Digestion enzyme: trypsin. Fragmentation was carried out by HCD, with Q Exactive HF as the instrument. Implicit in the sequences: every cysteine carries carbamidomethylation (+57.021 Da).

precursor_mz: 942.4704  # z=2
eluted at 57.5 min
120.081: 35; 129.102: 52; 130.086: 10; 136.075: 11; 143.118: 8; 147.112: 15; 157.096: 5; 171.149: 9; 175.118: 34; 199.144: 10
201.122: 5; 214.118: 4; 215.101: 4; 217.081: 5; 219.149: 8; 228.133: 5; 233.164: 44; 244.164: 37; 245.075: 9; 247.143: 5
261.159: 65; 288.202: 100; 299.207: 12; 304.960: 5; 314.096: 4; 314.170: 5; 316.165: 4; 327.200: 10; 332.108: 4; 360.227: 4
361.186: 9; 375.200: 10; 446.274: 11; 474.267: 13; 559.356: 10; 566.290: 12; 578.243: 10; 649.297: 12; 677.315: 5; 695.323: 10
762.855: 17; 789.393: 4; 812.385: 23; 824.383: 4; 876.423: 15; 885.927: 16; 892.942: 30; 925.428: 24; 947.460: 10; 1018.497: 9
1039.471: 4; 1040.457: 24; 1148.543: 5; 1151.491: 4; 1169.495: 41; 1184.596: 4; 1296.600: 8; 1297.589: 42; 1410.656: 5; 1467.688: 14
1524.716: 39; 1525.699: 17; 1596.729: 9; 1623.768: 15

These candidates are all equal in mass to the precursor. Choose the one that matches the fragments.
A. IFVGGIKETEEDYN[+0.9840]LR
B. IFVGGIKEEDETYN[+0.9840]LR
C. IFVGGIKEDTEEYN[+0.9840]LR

C. Matched b and y ion counts: 18 for A, 18 for B and 21 for C.

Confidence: 0.99
Identified fragments:
mz,ion
175.118,y1
288.202,y2
566.290,y4
695.323,y5
824.383,y6
925.428,y7
1040.457,y8
1169.495,y9
1297.589,y10
649.297,y10++
1410.656,y11
1467.688,y12
1524.716,y13
762.855,y13++
1623.768,y14
812.385,y14++
885.927,y15++
261.159,b2
360.227,b3
474.267,b5
1596.729,b14
677.315,y5-H2O
1151.491,y9-H2O
233.164,a2
446.274,a5
129.102,VG-CO internal
157.096,VG internal
214.118,VGG internal
217.081,DT internal
219.149,FV-CO internal
228.133,GGI internal
245.075,ED internal
247.143,FV internal
299.207,GIK internal
327.200,VGGI internal
361.186,FVGG internal
120.081,imm. F
136.075,imm. Y